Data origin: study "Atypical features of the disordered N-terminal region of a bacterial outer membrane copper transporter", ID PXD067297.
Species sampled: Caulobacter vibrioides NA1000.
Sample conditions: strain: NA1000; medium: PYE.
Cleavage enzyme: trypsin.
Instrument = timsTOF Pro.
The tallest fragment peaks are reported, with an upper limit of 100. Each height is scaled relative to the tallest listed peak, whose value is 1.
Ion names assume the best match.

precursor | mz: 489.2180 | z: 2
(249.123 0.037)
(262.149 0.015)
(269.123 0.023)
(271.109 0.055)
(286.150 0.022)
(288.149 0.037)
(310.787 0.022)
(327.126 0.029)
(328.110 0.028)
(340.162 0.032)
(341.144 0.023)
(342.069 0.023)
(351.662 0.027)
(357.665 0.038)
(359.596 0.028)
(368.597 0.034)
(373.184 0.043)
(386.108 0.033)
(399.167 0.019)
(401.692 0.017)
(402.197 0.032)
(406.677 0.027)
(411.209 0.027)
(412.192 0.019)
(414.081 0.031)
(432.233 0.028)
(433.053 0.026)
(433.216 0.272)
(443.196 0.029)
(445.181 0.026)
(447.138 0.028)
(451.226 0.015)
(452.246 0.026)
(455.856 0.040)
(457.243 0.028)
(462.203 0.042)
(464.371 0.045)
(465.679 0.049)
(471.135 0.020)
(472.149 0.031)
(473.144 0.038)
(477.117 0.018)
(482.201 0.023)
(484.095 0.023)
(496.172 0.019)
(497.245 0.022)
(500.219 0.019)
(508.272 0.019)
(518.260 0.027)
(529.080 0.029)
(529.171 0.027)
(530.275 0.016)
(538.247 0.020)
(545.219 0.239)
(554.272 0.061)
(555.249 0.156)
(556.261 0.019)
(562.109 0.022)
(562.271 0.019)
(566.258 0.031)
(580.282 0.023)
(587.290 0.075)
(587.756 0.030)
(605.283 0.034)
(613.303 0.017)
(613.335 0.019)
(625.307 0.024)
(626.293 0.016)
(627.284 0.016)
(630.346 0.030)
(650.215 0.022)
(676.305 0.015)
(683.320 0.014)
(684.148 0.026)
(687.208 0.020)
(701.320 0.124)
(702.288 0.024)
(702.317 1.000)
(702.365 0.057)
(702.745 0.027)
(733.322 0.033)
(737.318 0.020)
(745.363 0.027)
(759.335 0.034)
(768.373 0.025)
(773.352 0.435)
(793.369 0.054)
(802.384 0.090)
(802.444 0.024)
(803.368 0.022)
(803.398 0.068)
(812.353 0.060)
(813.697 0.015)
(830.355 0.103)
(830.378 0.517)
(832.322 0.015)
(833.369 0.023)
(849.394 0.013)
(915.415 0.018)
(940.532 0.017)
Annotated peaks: y6 (545.219), y7 (701.320), y8 (830.355), b3 (433.216), b4 (530.275), b5 (587.290), b6 (702.317), b6++ (351.662), b7 (773.352), b8 (830.378), y8-H2O++ (406.677), b8-H2O (812.353), a2 (249.123), a7 (745.363), a8 (802.384), int ER (286.150), int PGDA (341.144)
ID: FERPGDAGE (99%)
Chemical formula: C41H60N12O16
Theoretical neutral mass: 976.4250 Da
Error: -3.7 ppm
Intensity explained: 56%
Bonds covered: 8 of 8
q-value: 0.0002
Source protein: 4-hydroxy-tetrahydrodipicolinate reductase (dapB, Q9A2L1)
Position in protein: 36-44
Taxon: Caulobacter vibrioides
Measured neutral mass: 976.421 Da
Specificity: one end was not made by the enzyme
Residues the ladder does not order: none